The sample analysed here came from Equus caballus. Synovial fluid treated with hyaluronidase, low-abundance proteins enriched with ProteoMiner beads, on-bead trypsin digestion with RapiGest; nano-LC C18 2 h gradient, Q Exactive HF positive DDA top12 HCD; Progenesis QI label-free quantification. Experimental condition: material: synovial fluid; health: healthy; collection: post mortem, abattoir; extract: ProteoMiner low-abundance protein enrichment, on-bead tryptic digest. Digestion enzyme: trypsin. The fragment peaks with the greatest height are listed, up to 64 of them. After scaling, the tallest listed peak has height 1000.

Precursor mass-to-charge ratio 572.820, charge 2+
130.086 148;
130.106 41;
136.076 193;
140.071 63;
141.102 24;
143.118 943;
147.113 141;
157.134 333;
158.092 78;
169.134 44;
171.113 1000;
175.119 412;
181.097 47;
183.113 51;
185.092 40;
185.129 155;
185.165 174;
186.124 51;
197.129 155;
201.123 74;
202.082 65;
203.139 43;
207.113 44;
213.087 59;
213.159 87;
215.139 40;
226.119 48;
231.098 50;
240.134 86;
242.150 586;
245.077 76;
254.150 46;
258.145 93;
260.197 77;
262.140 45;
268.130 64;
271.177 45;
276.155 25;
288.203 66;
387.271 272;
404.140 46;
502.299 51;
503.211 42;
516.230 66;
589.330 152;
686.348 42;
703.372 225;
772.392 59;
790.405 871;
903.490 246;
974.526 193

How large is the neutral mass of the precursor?
1143.625 Da. Working: subtract the proton mass 1.00728 from the m/z, then multiply by 2.

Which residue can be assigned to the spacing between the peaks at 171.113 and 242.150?
Observed 71.037, residue mass 71.037, matched to alanine (A).

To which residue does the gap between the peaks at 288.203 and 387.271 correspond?
gap=99.068; residue=valine (V); residue mass=99.068

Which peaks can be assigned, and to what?
175.119,y1 +R
288.203,y2 +I
387.271,y3 +V
502.299,y4 +D
589.330,y5 +S
703.372,y6 +N
790.405,y7 +S
903.490,y8 +L
974.526,y9 +A
171.113,b2 +GL
242.150,b3 +A
158.092,y1-17
271.177,y2-17
686.348,y6-17
772.392,y7-18
143.118,a2
157.134,LA-28 internal
183.113,LS-18 internal
185.129,LA internal
185.165,VI-28 internal
201.123,LS internal
202.082,SN internal
213.159,VI internal
404.140,SNSD internal

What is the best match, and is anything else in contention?
GLALSNSDVIR
Posterior probability: 99%

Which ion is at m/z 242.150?
m/z 242.150 represents b3, namely the first 3 residues (GLA), charge 1+.

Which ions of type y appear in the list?
y1, y2, y3, y4, y5, y6, y7, y8 and y9.

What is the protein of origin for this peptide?
Ubiquitin carboxyl-terminal hydrolase (UCHL5, A0A9L0SMI1), residues 127 to 137.